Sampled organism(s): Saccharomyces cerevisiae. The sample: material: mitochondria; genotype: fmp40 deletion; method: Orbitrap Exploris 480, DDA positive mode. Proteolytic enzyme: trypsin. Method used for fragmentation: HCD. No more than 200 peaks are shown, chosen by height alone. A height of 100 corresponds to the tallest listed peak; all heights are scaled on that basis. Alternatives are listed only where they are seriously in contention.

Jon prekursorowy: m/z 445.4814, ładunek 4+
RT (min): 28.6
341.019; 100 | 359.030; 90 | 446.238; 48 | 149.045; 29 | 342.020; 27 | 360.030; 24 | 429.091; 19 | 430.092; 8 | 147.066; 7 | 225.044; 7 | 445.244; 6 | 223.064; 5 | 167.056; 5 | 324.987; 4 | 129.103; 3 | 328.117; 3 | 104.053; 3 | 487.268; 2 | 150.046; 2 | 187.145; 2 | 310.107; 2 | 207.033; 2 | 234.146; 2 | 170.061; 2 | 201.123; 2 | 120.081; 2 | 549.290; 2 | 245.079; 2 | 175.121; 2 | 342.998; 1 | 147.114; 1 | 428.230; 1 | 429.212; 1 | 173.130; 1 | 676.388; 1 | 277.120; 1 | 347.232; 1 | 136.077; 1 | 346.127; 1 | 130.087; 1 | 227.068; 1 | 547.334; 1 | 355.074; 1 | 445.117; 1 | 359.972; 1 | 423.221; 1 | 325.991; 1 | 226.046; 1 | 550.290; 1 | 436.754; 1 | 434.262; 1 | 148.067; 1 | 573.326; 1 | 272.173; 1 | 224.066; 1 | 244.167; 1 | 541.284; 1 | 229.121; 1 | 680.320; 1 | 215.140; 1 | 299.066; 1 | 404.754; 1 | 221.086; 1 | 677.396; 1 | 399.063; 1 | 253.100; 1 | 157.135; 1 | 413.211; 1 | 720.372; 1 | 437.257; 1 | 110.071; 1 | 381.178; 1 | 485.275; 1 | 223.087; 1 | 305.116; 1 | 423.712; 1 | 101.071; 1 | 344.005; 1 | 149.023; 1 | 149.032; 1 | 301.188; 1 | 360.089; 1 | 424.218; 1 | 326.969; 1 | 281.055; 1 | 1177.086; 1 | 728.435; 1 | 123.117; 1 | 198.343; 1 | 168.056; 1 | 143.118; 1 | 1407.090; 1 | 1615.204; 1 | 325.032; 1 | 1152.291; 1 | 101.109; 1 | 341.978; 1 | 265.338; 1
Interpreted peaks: 101.071 immonium Q, 101.109 a1, 104.053 immonium M, 120.081 b2-18^2+, 129.103 y1-18, 130.087 y1-17, 147.114 y1, 234.146 y2, 347.232 y3, 434.262 y4, 485.275 b4, 541.284 b10-18^2+, 549.290 y5, 550.290 y5 isotope, 680.320 y6
Best candidate: KQLDKNVSDAMDSLSK (prob. 90%)
Mods: none
Molecular formula: C73H127N21O28S
Calculated monoisotopic mass: 1777.8880 Da
Matched intensity: 4%
Cleavages seen: 7 of 15